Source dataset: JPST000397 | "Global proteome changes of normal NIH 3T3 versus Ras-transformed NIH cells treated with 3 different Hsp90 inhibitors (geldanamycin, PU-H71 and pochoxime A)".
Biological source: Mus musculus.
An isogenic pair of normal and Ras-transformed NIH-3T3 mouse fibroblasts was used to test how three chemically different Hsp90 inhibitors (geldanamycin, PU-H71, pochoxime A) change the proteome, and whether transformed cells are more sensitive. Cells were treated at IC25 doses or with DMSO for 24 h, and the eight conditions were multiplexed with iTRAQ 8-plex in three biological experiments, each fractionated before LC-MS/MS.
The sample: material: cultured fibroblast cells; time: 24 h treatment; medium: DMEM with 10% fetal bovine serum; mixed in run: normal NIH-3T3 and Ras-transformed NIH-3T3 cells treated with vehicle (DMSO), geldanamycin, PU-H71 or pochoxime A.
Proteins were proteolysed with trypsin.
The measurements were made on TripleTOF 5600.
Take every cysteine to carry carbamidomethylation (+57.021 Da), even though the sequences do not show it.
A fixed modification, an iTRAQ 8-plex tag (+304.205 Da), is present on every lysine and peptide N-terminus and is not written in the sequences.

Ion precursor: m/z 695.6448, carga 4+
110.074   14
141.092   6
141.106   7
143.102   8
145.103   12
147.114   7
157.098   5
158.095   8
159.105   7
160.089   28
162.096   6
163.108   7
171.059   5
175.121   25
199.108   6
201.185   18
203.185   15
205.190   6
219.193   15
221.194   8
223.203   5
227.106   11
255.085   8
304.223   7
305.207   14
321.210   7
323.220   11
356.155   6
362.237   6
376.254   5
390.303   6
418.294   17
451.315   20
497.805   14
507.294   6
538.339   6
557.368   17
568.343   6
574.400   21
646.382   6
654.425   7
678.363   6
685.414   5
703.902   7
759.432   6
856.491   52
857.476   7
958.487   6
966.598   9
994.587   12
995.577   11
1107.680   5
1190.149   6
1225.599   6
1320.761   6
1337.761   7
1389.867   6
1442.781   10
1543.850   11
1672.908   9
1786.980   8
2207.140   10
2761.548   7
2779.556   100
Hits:
#1 IRPPPELETSLTERPSSPSLLR, highly likely
Mods: only the fixed ones
Molecular formula: C115[13C]7H207N34[15N]O38
Error: -1.6 ppm
Share of listed intensity explained: 50%
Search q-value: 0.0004
Organism: Mus musculus
Explained peaks:
175.121: y1+
759.432: y7+
856.491: y8+
1442.781: y13+
1543.850: y14+
1672.908: y15+
418.294: b1+
574.400: b2+
994.587: b6+
497.805: b6++
1107.680: b7+
1337.761: b9+
1190.149: b19++
158.095: y1-NH3+
568.343: y5-NH3+
995.577: y9-NH3+
557.368: b2-NH3+
654.425: b3-NH3+
1320.761: b9-NH3+
703.902: b10-H2O++
390.303: a1+
2779.556: prec+